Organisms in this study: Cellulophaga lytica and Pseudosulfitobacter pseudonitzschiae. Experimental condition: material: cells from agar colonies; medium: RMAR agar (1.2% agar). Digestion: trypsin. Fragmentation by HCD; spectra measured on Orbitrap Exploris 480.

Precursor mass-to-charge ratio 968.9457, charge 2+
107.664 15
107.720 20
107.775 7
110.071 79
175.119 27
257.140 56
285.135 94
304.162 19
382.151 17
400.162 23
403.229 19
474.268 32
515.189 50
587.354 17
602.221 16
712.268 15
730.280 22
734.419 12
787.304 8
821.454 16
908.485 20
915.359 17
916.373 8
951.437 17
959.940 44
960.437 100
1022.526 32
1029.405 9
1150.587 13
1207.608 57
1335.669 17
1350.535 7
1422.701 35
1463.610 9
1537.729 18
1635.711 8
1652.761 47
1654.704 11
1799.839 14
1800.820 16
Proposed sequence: HFDDSQGQNSSFLAVER
ID confidence: high, 99%
Other candidates: none close
Mods: none
Calculated mass: 1935.8711 Da
Bond coverage: 16 of 16
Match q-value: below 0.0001
From protein: Putative membrane protein (Celly_0086, F0RFW1)
Protein positions: 182-198
Organism: Cellulophaga lytica
Residues the ladder does not order: none
Fragment assignments:
ion	m/z
p-NH3^2	960.437
b2	285.135
Imm-H	110.071
y11	1207.608
a2	257.140
b4	515.189
y15	1652.761
p-H2O^2	959.940
y13	1422.701
y4	474.268
y9	1022.526
y1	175.119
b3	400.162
b6	730.280
y8	908.485
y3	403.229
y2	304.162
y14	1537.729
y5	587.354
b3-H2O	382.151
y12	1335.669
b8	915.359
b5	602.221
y7	821.454
b6-H2O	712.268
y16	1799.839
y10	1150.587
y6	734.419
b9	1029.405
b13	1463.610
b7	787.304
y15-NH3	1635.711
b12	1350.535